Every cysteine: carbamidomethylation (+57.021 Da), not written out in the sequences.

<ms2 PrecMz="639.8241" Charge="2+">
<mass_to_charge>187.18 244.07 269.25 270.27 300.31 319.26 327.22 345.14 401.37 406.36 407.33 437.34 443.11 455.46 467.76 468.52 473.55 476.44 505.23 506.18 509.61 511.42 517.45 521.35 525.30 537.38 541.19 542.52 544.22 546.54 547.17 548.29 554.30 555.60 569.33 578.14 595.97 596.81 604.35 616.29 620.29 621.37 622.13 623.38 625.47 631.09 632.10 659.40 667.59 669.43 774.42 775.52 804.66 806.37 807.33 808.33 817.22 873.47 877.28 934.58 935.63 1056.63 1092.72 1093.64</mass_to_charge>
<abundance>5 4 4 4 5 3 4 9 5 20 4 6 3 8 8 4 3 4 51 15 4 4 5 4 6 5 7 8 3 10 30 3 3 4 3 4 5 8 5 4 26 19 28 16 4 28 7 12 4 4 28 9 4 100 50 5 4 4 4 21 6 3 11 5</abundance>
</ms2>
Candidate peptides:
- SVGTKWDVSGSR: very high, 99%
Molecular formula: C54H87N17O19; Cleavages seen: 7 of 11; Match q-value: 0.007; From protein: Bifunctional glutamate/proline--tRNA ligase (Eprs1, B9EIU1); Position in protein: 162-173
Identified fragments: 319.26 = y3 +GSR | 406.36 = y4 +S | 505.23 = y5 +V | 620.29 = y6 +D | 806.37 = y7 +W | 934.58 = y8 +K | 467.76 = y8^2 | 1092.72 = y10 +GT | 547.17 = y10^2 | 187.18 = b2 +SV | 345.14 = b4 +GT | 659.40 = b6 +KW | 774.42 = b7 +D | 873.47 = b8 +V | 327.22 = b4-H2O | 455.46 = b5-H2O | 631.09 = parent-H2O^2 | 407.33 = y4 13C | 506.18 = y5 13C | 775.52 = b7 13C | 807.33 = y7 13C | 935.63 = y8 13C | 1093.64 = y10 13C

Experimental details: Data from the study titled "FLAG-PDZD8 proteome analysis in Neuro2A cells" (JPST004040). The sample comes from Mus musculus. Conditions of this sample: strain: Neuro2A; material: cells; extract: anti-FLAG immunoprecipitate, SDS-PAGE gel. Protease: trypsin. Measured on LTQ Orbitrap. Expect fragment mass errors of up to 0.5 m/z.